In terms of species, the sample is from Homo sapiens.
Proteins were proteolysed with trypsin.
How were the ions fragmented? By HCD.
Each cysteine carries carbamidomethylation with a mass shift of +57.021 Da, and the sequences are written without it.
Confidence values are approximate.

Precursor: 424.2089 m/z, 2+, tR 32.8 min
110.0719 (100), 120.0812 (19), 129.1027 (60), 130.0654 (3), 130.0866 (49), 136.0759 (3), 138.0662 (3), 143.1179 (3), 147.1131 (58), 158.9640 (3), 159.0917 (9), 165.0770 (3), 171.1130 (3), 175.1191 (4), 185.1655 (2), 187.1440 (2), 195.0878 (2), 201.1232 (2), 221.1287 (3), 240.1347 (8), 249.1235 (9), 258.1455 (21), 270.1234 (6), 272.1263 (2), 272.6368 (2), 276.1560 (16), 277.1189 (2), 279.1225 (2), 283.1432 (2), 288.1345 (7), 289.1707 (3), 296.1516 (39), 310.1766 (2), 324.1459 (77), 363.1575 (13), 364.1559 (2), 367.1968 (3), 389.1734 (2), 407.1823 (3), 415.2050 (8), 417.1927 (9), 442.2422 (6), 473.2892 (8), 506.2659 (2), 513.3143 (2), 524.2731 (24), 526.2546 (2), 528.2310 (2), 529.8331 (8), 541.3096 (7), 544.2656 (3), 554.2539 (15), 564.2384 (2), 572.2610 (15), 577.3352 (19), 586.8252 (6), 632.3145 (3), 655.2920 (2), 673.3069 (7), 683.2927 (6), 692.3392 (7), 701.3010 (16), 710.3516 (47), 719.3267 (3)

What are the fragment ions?
immonium H = 110.0719, immonium F = 120.0812, y1-H2O = 129.1027, y1-NH3 = 130.0866, y1 = 147.1131, immonium W = 159.0917, internal-TF-CO = 221.1287, internal-TF = 249.1235, y2-H2O = 258.1455, internal-WT-H2O = 270.1234, y2 = 276.1560, internal-FE = 277.1189, internal-WT = 288.1345, a2 = 296.1516, b2 = 324.1459, b3-H2O = 407.1823, parent-H2O^2+ = 415.2050, y4-H2O = 506.2659, y4 = 524.2731, a4 = 544.2656, b4-H2O = 554.2539, b4 = 572.2610, a5 = 673.3069, b5-H2O = 683.2927, y5-H2O = 692.3392, b5 = 701.3010, y5 = 710.3516

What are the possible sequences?
#1 HWTFEK, 90%

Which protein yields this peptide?
Proteasome activator complex subunit 4 (PSME4, Q14997), residues 1392 to 1397.

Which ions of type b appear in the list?
b2, b4 and b5.

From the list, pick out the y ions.
y1, y2, y4 and y5.

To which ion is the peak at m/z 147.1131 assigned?
The peak at m/z 147.1131 belongs to y1, i.e. the last residue (K), charge 1+.